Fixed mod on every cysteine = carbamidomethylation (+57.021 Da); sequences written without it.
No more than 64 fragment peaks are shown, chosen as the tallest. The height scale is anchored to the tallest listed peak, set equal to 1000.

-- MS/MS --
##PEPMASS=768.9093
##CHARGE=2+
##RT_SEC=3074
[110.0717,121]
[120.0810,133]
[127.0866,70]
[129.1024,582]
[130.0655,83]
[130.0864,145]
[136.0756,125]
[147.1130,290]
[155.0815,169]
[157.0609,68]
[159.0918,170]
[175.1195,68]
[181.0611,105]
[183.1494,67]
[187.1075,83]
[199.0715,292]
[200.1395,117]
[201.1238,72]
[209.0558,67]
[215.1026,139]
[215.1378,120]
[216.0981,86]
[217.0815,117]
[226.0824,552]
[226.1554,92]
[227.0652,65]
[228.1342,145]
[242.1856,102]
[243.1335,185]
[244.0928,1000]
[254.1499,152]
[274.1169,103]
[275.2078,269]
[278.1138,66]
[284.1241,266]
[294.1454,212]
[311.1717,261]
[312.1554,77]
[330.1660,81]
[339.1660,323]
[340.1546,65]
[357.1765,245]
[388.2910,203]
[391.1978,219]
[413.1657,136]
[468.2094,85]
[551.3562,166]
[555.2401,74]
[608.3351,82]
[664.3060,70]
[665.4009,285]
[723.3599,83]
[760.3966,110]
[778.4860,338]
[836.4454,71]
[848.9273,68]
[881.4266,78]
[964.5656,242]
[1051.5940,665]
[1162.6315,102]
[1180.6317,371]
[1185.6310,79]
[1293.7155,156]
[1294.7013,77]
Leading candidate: ENLESWLNYLKK
Confidence: 99%
Next best: none in contention
Monoisotopic mass: 1535.7984 Da | Mass error: +3.7 ppm | Intensity explained: 74% | Bond coverage: 10 of 11 | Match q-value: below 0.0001 | Organism: Homo sapiens | Precursor neutral mass: 1535.804 Da
Peak identities: y1-18 129.1024; y1-17 130.0864; Y immonium 136.0756; y1 147.1130; W immonium 159.0918; internal-ES-18 199.0715; internal-NL-28 200.1395; internal-LE-28 215.1378; a2 216.0981; internal-ES 217.0815; b2-18 226.0824; b2-17 227.0652; internal-NL 228.1342; internal-LK 242.1856; internal-LE 243.1335; b2 244.0928; internal-SW 274.1169; y2 275.2078; internal-NY 278.1138; internal-LES-18 312.1554; internal-LES 330.1660; b3-18 339.1660; b3-17 340.1546; b3 357.1765; y3 388.2910; internal-LNY 391.1978; b4-18 468.2094; y4 551.3562; b5-18 555.2401; y5 665.4009; p-17^2 760.3966; y6 778.4860; y7 964.5656; y8 1051.5940; y9-18 1162.6315; y9 1180.6317; y10 1293.7155

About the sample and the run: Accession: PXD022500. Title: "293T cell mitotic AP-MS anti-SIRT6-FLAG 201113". organism=Homo sapiens. The sample: strain: HEK293T; material: cells; treatment: paclitaxel (mitotic arrest); time: mitosis; medium: DMEM with 10% fetal bovine serum; extract: anti-FLAG immunoprecipitation, in-gel digest. Digestion of the proteins employed trypsin. Data were collected with HCD fragmentation on Q Exactive HF.